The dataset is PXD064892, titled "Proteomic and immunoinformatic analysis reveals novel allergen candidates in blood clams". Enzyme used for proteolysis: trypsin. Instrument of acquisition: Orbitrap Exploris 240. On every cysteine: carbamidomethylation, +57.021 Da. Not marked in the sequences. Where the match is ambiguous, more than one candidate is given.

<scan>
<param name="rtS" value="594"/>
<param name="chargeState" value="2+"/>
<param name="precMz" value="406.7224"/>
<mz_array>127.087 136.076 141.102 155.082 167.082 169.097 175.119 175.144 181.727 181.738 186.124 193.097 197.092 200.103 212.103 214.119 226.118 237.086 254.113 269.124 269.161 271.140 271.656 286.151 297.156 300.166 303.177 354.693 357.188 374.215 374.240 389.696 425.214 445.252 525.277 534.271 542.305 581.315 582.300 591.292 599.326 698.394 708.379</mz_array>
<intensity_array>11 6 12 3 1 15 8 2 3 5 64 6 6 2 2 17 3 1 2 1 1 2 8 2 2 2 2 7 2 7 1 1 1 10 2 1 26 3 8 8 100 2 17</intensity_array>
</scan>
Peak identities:
  175.119 y1
  599.326 y5
  300.166 y5(2+)
  698.394 y6
  214.119 b2
  581.315 y5-18
  582.300 y5-17
  197.092 b2-17
  186.124 a2
  425.214 internal STVH
Leading candidate: NVSTVHR, 0.55
Measured neutral mass: 811.430 Da